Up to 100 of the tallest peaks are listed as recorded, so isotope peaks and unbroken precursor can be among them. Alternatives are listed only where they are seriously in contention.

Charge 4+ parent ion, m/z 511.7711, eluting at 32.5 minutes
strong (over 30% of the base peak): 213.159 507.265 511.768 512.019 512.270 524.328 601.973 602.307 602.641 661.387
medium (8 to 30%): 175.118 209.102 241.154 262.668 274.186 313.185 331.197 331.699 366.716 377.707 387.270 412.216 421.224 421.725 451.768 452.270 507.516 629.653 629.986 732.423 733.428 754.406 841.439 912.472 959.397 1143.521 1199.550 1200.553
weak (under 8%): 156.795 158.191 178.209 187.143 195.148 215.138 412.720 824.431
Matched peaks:
m/z 175.118: y1
m/z 274.186: y2
m/z 387.270: y3
m/z 524.328: y4
m/z 262.668: y4 2+
m/z 661.387: y5
m/z 331.197: y5 2+
m/z 732.423: y6
m/z 366.716: y6 2+
m/z 451.768: y8 2+
m/z 601.973: y16 3+
m/z 241.154: b2
m/z 313.185: b5 2+
m/z 754.406: b6
m/z 377.707: b6 2+
m/z 841.439: b7
m/z 421.224: b7 2+
m/z 912.472: b8
m/z 1199.550: b11
m/z 412.216: b7-H2O 2+
m/z 213.159: a2
m/z 507.265: precursor-H2O 4+
m/z 507.516: precursor-NH3 4+
m/z 511.768: precursor 4+
m/z 187.143: internal TL-CO
m/z 209.102: internal AH
m/z 215.138: internal TL
m/z 331.699: y5 2+ M+1
m/z 412.720: b7-H2O 2+ M+1
m/z 421.725: b7 2+ M+1
m/z 452.270: y8 2+ M+1
m/z 512.019: precursor 4+ M+1
m/z 512.270: precursor 4+ M+2
m/z 602.307: y16 3+ M+1
m/z 602.641: y16 3+ M+2
m/z 733.428: y6 M+1
m/z 1200.553: b11 M+1
Call: [Delta:H(2)C(2)]-LTLRDESADDGIAHHLVR
Estimated confidence: 75%
Other candidates: something else (prob. 25%)
Neutral mass: 2043.055 Da

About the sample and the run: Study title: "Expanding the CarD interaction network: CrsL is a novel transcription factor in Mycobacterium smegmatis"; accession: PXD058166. The material is from Mycolicibacterium smegmatis. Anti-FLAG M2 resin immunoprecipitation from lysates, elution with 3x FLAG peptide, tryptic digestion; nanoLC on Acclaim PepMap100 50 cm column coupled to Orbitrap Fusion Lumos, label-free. Conditions of this sample: material: cells; genotype: ApeB-FLAG; treatment: anhydrotetracycline induction; dose: 10 ng/mL anhydrotetracycline; time: exponential phase (6 h); medium: Middlebrook 7H9 with 0.2% glycerol and 0.05% Tween 80; extract: anti-FLAG immunoprecipitation eluate. Proteins were digested with trypsin. Spectra from Orbitrap Fusion Lumos, fragmentation method HCD.